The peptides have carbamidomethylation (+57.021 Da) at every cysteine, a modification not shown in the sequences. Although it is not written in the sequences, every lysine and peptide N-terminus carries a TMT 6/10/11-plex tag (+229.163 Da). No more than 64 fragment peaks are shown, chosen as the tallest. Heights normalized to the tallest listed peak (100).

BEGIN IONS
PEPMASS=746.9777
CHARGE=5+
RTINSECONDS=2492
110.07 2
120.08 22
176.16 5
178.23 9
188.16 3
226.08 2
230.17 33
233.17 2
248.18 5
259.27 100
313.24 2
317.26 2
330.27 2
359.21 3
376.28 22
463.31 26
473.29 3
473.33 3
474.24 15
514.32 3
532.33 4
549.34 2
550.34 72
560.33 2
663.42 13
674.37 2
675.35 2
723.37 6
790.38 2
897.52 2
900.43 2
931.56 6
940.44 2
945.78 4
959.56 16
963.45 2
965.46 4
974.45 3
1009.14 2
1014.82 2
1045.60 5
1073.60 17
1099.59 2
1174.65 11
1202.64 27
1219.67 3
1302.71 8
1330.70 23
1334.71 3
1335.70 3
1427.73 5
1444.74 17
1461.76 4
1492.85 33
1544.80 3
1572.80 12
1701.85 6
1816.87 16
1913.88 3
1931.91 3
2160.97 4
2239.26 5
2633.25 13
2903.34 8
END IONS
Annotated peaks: {"376.28": "y1", "463.31": "y2", "550.34": "y3", "663.42": "y4", "897.52": "y6", "359.21": "b1", "474.24": "b2", "959.56": "b4", "1073.60": "b5", "1202.64": "b6", "1330.70": "b7", "1444.74": "b8", "1572.80": "b9", "1701.85": "b10", "1816.87": "b11", "1931.91": "b12", "2160.97": "b14", "2633.25": "b16", "532.33": "y3-18", "1427.73": "b8-17", "900.43": "b11-17^2+", "1913.88": "b12-18", "2903.34": "b19-18", "931.56": "a4", "1045.60": "a5", "1174.65": "a6", "1302.71": "a7", "1544.80": "a9", "473.29": "int DK", "560.33": "int KDS", "674.37": "int KDSN", "675.35": "int DKDS", "120.08": "imm(F)", "230.17": "tag ion"}
Top candidate: EDQKNEQNQEDN[Deamidated]NDKDSNSFISSK (50%); EDQKNEQNQEDNNDKDSN[Deamidated]SFISSK (20%); EDQKNEQNQEDNNDKDSNSFISSK with an M+1 precursor (15%); EDQKNEQNQEDNN[Deamidated]DKDSNSFISSK (10%)
Taxon: Bacillus subtilis | Neutral mass: 3729.852 Da

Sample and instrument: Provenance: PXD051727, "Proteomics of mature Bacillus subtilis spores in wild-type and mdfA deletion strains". This one is from Bacillus subtilis PY79. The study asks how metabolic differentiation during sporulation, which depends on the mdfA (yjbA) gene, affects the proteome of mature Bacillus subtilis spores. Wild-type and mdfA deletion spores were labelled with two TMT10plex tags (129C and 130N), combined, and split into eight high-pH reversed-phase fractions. Conditions of this sample: strain: PY79; material: mature spores; extract: high pH reversed-phase peptide fraction; fraction: 2. Enzyme used for proteolysis: trypsin. MS used: Orbitrap Fusion.